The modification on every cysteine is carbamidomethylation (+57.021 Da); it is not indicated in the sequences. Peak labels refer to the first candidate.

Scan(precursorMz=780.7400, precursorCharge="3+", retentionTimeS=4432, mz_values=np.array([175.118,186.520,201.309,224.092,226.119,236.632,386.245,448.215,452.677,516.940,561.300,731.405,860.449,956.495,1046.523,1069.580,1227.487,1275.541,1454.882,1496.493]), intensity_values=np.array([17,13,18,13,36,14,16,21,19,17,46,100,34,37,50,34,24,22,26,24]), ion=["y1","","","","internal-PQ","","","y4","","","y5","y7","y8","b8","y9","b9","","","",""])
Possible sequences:
- VPAPWLYELPQWEGILSADR, 90%
Modifications: none | Formula: C111H162N26O30 | Theoretical neutral mass: 2339.1950 Da | Precursor error: +1.3 ppm | Share of listed intensity explained: 64% | Cleavages seen: 8 of 19 | Source protein: SEC-C domain-containing protein (HMP0721_1589, E6MI56) | Protein's organism: Pseudoramibacter alactolyticus | Neutral mass: 2339.198 Da | Residues whose order the peaks leave open: V1-E8, P10-Q11, G14-I15, S17-D19

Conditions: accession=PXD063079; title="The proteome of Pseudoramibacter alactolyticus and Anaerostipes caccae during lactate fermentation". The study covers Anaerostipes caccae and Pseudoramibacter alactolyticus. Experimental condition: material: cells; time: mid-exponential phase. Enzyme: trypsin. Instrument: Q Exactive (fragmentation by HCD).